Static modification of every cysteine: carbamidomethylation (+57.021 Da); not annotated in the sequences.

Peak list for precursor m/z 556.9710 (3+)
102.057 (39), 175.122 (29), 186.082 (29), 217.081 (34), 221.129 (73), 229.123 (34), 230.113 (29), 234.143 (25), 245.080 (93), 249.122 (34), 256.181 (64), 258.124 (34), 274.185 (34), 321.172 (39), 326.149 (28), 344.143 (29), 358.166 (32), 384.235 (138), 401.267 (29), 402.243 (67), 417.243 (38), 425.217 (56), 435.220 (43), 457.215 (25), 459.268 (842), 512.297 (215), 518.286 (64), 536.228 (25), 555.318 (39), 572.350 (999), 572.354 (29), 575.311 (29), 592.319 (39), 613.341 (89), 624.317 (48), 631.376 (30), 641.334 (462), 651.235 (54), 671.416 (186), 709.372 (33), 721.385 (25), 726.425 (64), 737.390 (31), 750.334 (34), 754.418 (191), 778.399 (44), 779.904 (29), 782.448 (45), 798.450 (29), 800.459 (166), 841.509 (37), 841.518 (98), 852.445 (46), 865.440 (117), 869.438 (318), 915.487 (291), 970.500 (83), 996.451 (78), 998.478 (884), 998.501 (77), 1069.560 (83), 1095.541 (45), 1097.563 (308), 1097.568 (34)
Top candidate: RVQQEIDEVIGQVR, probability 0.99
Chemical formula: C70H121N23O24 | Calculated mass: 1667.8955 Da | Mass error: -2.6 ppm | Share of listed intensity explained: 66% | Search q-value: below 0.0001 | Neutral mass: 1667.891 Da | Residues whose order the peaks leave open: R1-V2
Ions assigned: 175.12 y1; 256.18 b2; 274.19 y2; 321.17 b5^2+; 344.14 internal DEV; 384.24 b3; 402.24 y3; 435.22 b7^2+; 459.27 y4; 512.30 b4; 555.32 y5-NH3; 572.35 y5; 613.34 a5; 624.32 b5-NH3; 641.33 b5; 671.42 y6; 726.43 a6; 737.39 b6-NH3; 754.42 b6; 782.45 y7-H2O; 800.46 y7; 869.44 b7; 915.49 y8; 998.50 b8; 1069.56 a9; 1097.56 b9

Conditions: Proteins were cut into peptides with trypsin.